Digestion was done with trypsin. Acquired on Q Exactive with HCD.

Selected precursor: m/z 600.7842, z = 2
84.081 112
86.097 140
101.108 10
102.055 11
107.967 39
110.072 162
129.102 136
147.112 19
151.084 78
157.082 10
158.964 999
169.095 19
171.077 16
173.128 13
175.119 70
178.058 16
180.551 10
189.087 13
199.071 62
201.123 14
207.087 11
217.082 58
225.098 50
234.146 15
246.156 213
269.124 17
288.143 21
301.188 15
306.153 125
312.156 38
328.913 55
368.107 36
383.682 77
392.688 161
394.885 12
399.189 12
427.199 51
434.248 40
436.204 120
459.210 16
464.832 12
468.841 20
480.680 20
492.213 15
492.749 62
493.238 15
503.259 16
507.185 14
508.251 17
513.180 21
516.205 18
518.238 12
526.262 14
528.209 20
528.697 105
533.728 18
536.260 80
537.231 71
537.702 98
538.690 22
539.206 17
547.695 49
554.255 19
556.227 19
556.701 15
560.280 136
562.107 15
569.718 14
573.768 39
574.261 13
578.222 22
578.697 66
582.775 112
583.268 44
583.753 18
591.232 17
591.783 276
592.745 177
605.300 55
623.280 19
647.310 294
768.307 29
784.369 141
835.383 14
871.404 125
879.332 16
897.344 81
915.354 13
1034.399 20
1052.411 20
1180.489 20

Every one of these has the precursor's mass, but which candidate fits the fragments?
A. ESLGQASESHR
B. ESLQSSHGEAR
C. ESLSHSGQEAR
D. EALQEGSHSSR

(C)
Matched b and y ions stand at 6 for A, 7 for B, 13 for C and 2 for D.

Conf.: 0.99
Peak assignments:
86.097 imm L/I
102.055 a1
110.072 imm H
173.128 int(SL-CO)
175.119 y1
189.087 a2
199.071 b2-H2O
201.123 int(SL)
207.087 int(SH-H2O)
217.082 b2
225.098 int(SH)
246.156 y2
312.156 b3-H2O
383.682 y7-H2O²⁺
392.688 y7²⁺
399.189 b4-H2O
427.199 y8-H2O²⁺
436.204 y8²⁺
492.749 y9²⁺
503.259 y4
526.262 a5
536.260 y10²⁺
554.255 b5
560.280 y5
591.783 precursor-H2O²⁺
623.280 b6-H2O
647.310 y6
784.369 y7
871.404 y8